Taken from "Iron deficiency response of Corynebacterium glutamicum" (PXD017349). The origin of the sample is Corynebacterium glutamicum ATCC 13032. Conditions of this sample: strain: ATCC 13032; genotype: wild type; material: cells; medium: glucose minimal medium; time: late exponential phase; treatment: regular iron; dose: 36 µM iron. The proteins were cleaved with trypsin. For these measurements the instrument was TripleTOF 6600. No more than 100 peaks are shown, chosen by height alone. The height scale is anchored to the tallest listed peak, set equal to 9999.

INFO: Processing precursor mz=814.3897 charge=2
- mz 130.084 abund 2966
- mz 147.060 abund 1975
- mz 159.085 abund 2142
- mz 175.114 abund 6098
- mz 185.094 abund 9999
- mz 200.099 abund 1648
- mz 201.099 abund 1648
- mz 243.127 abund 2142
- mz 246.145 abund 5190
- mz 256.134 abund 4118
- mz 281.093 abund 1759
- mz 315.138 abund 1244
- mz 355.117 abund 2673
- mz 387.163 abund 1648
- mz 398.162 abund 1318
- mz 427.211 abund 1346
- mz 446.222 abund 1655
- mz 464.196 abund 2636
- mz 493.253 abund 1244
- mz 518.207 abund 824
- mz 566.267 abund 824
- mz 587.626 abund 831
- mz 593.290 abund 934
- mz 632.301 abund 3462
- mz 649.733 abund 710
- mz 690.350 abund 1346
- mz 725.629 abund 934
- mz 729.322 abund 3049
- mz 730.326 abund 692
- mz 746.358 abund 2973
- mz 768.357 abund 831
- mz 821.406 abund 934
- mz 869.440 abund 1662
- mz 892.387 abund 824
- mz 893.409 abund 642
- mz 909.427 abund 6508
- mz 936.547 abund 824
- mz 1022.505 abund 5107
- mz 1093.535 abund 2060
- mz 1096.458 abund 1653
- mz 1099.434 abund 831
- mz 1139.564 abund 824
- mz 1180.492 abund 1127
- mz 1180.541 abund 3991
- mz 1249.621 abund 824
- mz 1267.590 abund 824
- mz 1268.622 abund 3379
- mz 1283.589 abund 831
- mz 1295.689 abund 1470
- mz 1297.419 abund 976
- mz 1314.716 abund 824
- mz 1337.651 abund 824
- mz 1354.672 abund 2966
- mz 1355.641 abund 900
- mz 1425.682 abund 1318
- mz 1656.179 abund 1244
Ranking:
- TTASSSALYNWAEAR (0.90)
Formula: C70H106N20O25
Monoisotopic mass: 1626.7638 Da
Explained intensity: 36%
Bonds covered: 6 of 14
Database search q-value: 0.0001
Protein's organism: Corynebacterium glutamicum
Order taken from the database: A3-S4, N10-R15
Peak annotations: 185.094 (b2-H2O+) | 909.427 (y7+) | 246.145 (a3+) | 1022.505 (y8+) | 729.322 (y6-NH3+) | 746.358 (y6+) | 464.196 (internal YNW) | 1093.535 (y9+) | 1425.682 (y13+) | 892.387 (y7-NH3+) | 1267.590 (y11+) | 730.326 (y6-NH3+ isotope)